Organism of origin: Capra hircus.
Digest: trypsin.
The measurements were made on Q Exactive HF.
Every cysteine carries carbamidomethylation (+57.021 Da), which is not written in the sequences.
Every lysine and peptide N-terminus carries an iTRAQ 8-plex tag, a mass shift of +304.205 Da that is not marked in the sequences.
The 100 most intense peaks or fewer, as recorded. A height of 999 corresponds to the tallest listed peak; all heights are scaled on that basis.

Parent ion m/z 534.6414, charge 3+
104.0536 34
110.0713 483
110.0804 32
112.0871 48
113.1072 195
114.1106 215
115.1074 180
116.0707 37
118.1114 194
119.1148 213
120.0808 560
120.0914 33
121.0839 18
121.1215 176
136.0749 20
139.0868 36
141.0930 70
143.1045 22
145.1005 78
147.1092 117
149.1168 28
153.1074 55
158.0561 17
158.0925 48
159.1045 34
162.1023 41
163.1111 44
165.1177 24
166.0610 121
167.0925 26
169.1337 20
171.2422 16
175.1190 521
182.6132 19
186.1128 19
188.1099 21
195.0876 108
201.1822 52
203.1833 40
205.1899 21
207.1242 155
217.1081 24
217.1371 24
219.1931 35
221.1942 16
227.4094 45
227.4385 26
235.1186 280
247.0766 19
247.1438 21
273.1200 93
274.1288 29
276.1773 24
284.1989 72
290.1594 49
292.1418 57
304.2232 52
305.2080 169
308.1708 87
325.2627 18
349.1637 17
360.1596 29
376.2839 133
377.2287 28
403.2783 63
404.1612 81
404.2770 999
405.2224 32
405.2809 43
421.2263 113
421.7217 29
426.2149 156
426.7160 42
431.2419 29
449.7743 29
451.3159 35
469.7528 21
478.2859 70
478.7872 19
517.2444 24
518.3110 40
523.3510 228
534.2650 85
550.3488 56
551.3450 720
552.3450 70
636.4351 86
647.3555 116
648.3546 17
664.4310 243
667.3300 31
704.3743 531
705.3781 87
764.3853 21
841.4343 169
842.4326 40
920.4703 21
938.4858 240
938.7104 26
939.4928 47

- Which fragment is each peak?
  y(1) +R	175.12
y(5)	647.36
y(6) +G	704.37
y(7) +H	841.43
y(7)++	421.23
y(8) +P	938.49
y(8)++	469.75
b(1) +V	404.28
b(2) +F	551.35
b(3) +I	664.43
b(5)++ +PH	449.77
b(6)++ +G	478.29
y(1)-NH3	158.09
y(2)-NH3	273.12
y(3)-NH3	404.16
y(4)-NH3	517.24
y(8)-H2O	920.47
a(1)	376.28
a(2)	523.35
a(3)	636.44
HG-CO internal	167.09
HG internal	195.09
PH-CO internal	207.12
PH internal	235.12
MD internal	247.08
GLI internal	284.20
PHG internal	292.14
HGL internal	308.17
IMD internal	360.16
IPHG internal	405.22
PHGLI internal	518.31
imm. M	104.05
imm. H	110.07
imm. R-NH3	112.09
reporter ion	113.11
reporter ion	114.11
reporter ion	115.11
reporter ion	118.11
reporter ion	119.11
reporter ion	121.12
b(1) iso1	405.28
b(6)++ iso1	478.79
b(2) iso1	552.35
y(5) iso1	648.35
y(6) iso1	705.38
y(7) iso1	842.43
y(8) iso1	939.49

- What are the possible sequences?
  1. VFIPHGLIMDR 0.99

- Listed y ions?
  y1, y5, y6, y7 and y8.

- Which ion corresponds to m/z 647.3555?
  The ion y(5) accounts for m/z 647.3555: the last 5 residues (LIMDR), charge 1+.

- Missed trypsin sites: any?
  None were missed.